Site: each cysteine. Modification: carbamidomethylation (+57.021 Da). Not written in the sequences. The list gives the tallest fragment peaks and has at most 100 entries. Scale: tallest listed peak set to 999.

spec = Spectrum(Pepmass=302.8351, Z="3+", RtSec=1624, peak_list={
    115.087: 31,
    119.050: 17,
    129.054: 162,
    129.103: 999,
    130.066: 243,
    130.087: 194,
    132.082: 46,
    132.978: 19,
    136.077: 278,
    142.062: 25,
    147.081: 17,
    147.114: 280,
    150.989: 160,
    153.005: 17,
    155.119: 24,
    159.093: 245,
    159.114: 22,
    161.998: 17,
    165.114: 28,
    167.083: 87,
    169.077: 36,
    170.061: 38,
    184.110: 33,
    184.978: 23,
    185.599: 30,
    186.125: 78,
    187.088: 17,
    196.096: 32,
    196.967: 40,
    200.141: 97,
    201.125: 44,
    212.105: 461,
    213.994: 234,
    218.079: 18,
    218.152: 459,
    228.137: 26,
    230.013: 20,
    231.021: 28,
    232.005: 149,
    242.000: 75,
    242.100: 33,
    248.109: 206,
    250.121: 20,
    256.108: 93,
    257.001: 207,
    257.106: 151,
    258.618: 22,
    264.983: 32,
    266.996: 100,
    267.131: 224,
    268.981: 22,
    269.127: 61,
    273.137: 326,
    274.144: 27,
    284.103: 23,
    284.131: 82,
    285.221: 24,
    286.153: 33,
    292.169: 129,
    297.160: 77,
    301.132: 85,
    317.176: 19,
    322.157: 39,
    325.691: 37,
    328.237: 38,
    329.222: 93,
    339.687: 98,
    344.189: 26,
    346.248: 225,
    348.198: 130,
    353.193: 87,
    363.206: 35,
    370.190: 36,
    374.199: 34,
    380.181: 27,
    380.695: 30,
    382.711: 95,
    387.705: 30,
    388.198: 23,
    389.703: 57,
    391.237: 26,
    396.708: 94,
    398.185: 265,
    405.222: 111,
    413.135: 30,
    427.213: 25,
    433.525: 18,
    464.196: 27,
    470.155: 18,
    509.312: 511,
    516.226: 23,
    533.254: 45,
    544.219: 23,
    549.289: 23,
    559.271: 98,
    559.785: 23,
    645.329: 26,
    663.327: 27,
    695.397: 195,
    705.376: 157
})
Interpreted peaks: y1+ +K (147.11), y2+ +A (218.15), y3+ +K (346.25), y4+ +Y (509.31), y5+ +W (695.40), y5++ (348.20), y6++ +N (405.22), b2+ +PN (212.11), b3+ +W (398.19), b6++ +YKA (380.70), y1-H2O+ (129.10), y1-NH3+ (130.09), y2-H2O+ (200.14), y2-NH3+ (201.13), y3-H2O+ (328.24), y3-NH3+ (329.22), y3-NH3++ (165.11), y5-NH3++ (339.69), y6-NH3++ (396.71), b4-NH3+ (544.22), a2+ (184.11), a3+ (370.19), p-NH3+++ (297.16), NW-CO internal (273.14), YK internal (292.17), NW internal (301.13), YKA internal (363.21), NWY internal (464.20), WYKA internal (549.29), imm Y (136.08), imm W (159.09)
Top candidate: PNWYKAK
Reliability: 99%
Modifications: none
Error: +8.3 ppm
Explained intensity: 58%
Protein's organism: Homo sapiens
Neutral mass: 905.483 Da

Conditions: Sample: Homo sapiens. Fragmented by HCD.